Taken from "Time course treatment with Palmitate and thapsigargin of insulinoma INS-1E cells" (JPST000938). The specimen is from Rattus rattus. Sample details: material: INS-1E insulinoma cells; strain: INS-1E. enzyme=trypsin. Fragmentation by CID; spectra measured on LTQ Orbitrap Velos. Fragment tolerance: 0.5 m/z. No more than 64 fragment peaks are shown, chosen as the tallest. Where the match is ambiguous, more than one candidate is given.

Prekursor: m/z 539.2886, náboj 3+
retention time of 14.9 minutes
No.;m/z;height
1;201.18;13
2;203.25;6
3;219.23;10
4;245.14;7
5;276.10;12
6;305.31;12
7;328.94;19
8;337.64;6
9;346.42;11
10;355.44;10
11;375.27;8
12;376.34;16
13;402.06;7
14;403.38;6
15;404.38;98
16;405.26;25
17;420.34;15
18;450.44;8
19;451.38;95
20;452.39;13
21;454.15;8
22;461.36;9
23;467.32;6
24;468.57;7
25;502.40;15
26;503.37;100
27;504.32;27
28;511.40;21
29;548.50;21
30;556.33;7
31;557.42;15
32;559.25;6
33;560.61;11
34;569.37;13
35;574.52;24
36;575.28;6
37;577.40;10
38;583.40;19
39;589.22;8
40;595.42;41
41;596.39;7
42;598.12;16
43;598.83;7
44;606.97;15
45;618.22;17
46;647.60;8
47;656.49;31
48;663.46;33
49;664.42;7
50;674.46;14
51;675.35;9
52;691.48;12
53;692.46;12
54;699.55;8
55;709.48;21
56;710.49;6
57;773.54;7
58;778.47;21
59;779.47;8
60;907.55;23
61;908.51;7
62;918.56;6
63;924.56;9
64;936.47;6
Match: [+304.2054]-VVC[+57.0215]DENGSK[+304.2054] [confident, 99%]
Elemental formula: C53[13C]14H114N18[15N]2O23S; Precursor error: -3.5 ppm; Backbone bonds with an ion: 7 of 8; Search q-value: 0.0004; Measured neutral mass: 1614.844 Da; Order not shown by the fragments: G7-S8
Labelled peaks: y4-H2O²⁺ (346.42), y4²⁺ (355.44), a1 (376.34), b1 (404.38), b1 13C (405.26), y1 (451.38), y1 13C (452.39), b6-H2O²⁺ (502.40), b2 (503.37), b2 13C (504.32), b6²⁺ (511.40), y7-H2O²⁺ (548.50), y7²⁺ (557.42), b8-H2O²⁺ (574.52), y3-H2O (577.40), b8²⁺ (583.40), y3 (595.42), y3 13C (596.39), y8²⁺ (606.97), b3 (663.46), b3 13C (664.42), y4-H2O (691.48), y4 (709.48), y4 13C (710.49), b4 (778.47), b4 13C (779.47), b5 (907.55), b5 13C (908.51)